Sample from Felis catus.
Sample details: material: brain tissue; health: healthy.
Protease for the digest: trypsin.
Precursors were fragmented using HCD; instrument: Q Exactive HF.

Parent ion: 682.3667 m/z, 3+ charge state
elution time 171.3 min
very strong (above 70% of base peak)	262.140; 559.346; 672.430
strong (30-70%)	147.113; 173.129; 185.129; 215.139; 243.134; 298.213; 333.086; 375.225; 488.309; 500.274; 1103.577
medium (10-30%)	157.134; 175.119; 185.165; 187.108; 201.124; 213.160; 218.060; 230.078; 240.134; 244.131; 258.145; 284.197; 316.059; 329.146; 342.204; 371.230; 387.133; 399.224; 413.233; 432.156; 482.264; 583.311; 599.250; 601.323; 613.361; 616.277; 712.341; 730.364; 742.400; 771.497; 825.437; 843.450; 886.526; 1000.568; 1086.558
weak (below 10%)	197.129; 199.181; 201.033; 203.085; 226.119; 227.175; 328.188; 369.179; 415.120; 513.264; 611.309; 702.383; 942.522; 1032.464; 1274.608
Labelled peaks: 147.113 [y_1] | 262.140 [y_2] | 375.225 [y_3] | 488.309 [y_4] | 559.346 [y_5] | 672.430 [y_6] | 771.497 [y_7] | 886.526 [y_8] | 1000.568 [y_9] | 1103.577 [y_10] | 243.134 [b_2] | 371.230 [b_3] | 500.274 [b_4] | 613.361 [b_5] | 742.400 [b_6] | 843.450 [b_7] | 942.522 [b_8] | 244.131 [y_2-H2O] | 1086.558 [y_10-NH3] | 482.264 [b_4-H2O] | 825.437 [b_7-H2O] | 215.139 [a_2] | 157.134 [int LA-CO] | 173.129 [int TV-CO] | 185.129 [int LA] | 185.165 [int VL-CO] | 199.181 [int LL-CO] | 201.124 [int TV] | 203.085 [int VC] | 213.160 [int VL] | 218.060 [int CN] | 227.175 [int LL] | 230.078 [int ND] | 240.134 [int EK-H2O] | 258.145 [int EK] | 284.197 [int VLA] | 298.213 [int LAL] | 328.188 [int DVL] | 329.146 [int NDV] | 333.086 [int CND] | 342.204 [int LLD] | 399.224 [int DVLA] | 432.156 [int VCND]
Ranking:
* IEKELETVCNDVLALLDK [high, 99%]
Modifications: none
Calculated mass: 2044.0762 Da
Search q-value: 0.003
Stretches of unproven order: I1-E2